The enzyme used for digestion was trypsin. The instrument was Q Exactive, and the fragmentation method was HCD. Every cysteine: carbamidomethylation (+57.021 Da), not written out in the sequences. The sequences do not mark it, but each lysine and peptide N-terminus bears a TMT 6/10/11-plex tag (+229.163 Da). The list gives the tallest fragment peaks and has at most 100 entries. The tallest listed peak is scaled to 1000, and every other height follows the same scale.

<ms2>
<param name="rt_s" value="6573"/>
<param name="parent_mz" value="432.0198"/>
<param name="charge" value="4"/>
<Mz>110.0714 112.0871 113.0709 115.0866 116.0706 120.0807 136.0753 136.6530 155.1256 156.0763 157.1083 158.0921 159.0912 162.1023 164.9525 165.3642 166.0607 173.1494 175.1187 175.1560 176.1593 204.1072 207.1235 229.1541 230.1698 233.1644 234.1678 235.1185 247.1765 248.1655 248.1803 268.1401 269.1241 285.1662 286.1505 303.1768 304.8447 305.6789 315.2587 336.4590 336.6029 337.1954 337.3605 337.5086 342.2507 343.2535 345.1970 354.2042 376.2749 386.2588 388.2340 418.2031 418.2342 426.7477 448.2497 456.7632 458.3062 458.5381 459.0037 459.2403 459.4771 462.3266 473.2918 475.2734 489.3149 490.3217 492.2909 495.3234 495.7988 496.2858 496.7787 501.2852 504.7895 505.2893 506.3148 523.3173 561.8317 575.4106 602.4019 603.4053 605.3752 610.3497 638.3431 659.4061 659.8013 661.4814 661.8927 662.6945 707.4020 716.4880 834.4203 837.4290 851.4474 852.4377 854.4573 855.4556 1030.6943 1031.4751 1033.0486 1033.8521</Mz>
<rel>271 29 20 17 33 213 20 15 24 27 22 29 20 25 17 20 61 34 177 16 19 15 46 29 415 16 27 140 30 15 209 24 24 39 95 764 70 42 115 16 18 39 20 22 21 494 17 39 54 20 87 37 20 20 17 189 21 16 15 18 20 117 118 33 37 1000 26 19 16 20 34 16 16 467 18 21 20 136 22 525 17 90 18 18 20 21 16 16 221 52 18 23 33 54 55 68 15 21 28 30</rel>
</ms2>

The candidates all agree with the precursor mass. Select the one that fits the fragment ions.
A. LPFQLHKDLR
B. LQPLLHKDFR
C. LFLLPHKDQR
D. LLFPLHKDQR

Choose C, LFLLPHKDQR. Tally of matched b and y ions: 2 for A, 2 for B, 13 for C and 9 for D.

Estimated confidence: 99%
Assigned peaks:
110.0714: imm(H)
112.0871: imm(R-NH3)
120.0807: imm(F)
157.1083: y1-H2O
158.0921: y1-NH3
175.1187: y1
207.1235: int. PH-CO
230.1698: tag ion
235.1185: int. PH
285.1662: y2-H2O
286.1505: y2-NH3
303.1768: y2
304.8447: y5+++
315.2587: a1
337.1954: y6+++
343.2535: b1
388.2340: y4++
418.2031: y3
448.2497: y5-NH3++
456.7632: y5++
462.3266: a2
473.2918: int. KD
490.3217: b2
495.3234: int. HK
496.2858: y6-H2O++
496.7787: y6-NH3++
505.2893: y6++
561.8317: y7++
575.4106: a3
603.4053: b3
610.3497: int. HKD
707.4020: int. PHKD
716.4880: b4